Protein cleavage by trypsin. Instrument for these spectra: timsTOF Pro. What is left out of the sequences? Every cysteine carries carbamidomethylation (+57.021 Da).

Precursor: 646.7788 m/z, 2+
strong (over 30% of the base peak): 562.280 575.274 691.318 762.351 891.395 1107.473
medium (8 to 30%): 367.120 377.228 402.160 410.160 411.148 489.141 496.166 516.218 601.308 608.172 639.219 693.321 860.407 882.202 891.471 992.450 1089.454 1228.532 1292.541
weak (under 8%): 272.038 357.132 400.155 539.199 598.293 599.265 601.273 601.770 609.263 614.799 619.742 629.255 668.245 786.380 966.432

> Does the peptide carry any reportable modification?
No, there is none to report.

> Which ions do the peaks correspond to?
- y4+, 562.280
- y5+ +E, 691.318
- y6+ +A, 762.351
- y7+ +E, 891.395
- y8+ +T, 992.450
- y9+ +D, 1107.473
- b4+, 402.160
- y9-H2O+, 1089.454
- y10-H2O++, 609.263

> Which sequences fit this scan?
GQDTEAELCNR
Certainty: very high
Next best: none found

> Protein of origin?
ADAM metallopeptidase with thrombospondin type 1 motif, 13 (A0A8C2A2Q4, Cyprinus carpio), residues 549 to 559; it is shared, with other genes numbering 10.

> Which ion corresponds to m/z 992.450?
The signal at m/z 992.450 is annotated y8+: the last 8 residues (TEAELCNR), charge 1+.

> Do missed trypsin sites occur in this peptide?
Count: 0.